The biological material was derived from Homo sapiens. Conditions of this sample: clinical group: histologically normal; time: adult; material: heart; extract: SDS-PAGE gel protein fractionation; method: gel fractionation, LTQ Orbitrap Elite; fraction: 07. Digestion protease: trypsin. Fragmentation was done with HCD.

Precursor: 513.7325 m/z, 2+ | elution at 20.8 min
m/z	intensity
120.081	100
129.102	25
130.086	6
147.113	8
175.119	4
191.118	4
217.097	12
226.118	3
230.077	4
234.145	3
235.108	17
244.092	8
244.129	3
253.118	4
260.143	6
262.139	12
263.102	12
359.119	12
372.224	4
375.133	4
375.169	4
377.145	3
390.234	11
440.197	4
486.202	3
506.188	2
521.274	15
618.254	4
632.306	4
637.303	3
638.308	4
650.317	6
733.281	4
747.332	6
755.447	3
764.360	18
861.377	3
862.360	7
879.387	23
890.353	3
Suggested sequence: FDNEMKDK [99%]
Formula: C43H67N11O16S
Calculated mass: 1025.4488 Da
Precursor error: +1.6 ppm
Bonds covered: 7 of 7
From protein: Nebulette (NEBL, O76041)
Protein's organism: Homo sapiens
What each peak is:
ion	m/z
y1+	147.113
y2+	262.139
y3+	390.234
y4+	521.274
y5+	650.317
y6+	764.360
y7+	879.387
y7++	440.197
b2+	263.102
b3+	377.145
b4+	506.188
y1-H2O+	129.102
y1-NH3+	130.086
y2-H2O+	244.129
y3-H2O+	372.224
y5-H2O+	632.306
y6-NH3+	747.332
y7-H2O+	861.377
y7-NH3+	862.360
a2+	235.108
int DN	230.077
int NE	244.092
int MK	260.143
int DNE	359.119
int NEM	375.133
int MKD	375.169
imm. F	120.081